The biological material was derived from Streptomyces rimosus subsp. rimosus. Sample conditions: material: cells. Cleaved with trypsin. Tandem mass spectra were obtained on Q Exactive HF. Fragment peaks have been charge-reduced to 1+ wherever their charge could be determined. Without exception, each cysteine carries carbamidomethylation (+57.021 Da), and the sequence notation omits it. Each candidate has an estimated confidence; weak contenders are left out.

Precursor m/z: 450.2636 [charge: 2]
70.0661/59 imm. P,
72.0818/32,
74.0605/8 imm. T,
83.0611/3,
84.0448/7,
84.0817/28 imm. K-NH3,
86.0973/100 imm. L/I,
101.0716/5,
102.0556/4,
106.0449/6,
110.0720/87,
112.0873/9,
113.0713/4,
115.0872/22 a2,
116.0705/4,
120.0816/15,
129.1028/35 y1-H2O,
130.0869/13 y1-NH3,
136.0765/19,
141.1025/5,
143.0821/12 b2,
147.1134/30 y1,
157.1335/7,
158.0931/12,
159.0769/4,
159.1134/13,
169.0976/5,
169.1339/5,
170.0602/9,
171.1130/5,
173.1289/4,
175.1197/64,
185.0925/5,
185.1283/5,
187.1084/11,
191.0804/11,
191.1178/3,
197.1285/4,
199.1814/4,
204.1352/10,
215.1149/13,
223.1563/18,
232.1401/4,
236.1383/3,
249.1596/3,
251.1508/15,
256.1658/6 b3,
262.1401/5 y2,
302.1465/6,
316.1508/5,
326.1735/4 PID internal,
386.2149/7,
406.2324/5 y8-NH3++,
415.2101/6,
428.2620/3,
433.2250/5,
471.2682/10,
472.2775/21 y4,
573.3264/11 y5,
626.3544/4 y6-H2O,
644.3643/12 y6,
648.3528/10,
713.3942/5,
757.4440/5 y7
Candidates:
#1 AALATPIDK (prob. 99%)
Error: +0.3 ppm
Matched intensity: 44%
From protein: Aerobic glycerol-3-phosphate dehydrogenase (glpD2, A0ABY3ZA67)
Species: Streptomyces rimosus
Precursor neutral mass: 898.513 Da
Residues whose order the peaks leave open: P6-I7